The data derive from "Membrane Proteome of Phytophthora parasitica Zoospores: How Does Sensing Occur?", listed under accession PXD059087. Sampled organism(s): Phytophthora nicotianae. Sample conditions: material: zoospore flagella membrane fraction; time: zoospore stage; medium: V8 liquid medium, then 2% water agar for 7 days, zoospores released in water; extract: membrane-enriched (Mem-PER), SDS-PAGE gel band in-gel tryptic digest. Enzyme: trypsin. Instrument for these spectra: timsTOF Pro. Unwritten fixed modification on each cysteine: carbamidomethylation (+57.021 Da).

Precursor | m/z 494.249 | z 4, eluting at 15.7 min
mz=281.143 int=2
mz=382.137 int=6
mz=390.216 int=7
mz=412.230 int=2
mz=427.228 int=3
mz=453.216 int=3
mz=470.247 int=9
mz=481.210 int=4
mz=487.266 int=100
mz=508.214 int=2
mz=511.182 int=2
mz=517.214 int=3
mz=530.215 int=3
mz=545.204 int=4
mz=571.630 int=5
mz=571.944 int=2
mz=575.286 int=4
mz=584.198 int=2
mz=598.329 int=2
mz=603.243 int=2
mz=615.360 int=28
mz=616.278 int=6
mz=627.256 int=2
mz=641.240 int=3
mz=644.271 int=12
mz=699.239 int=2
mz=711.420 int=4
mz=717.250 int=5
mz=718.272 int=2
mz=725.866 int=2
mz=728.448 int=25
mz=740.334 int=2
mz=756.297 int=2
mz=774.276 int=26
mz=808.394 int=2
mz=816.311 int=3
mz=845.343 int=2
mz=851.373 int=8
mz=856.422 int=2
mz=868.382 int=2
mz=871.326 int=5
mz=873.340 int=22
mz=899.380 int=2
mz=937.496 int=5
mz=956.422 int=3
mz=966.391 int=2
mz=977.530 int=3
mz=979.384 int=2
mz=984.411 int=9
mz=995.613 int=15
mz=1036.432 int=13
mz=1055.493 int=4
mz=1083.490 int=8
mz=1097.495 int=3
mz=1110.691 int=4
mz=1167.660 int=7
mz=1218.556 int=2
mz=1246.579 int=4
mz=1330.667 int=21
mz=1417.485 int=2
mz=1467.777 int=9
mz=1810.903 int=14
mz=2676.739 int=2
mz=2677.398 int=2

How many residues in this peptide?
Number of residues: 18.

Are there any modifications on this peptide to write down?
No, there is none to report.

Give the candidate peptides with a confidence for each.
YVDEHYGDGPILKPASGR, probability 99%

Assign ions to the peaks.
ion	m/z
y5	487.27
y6	615.36
y7	728.45
y10	995.61
y17	1810.90
b5	644.27
y14	1467.78
y5-17	470.25
y12	1167.66
y4	390.22
int(DEH)	382.14
a5	616.28
y7-17	711.42
int(VDEH)	481.21
int(DEHY)	545.20
y6-17	598.33
b8	979.38
y16^2	856.42
y14-17^2	725.87

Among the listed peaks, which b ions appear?
b5 and b8.

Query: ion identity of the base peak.
Assignment for m/z 487.266: y5, i.e. the last 5 residues (PASGR), charge 1+.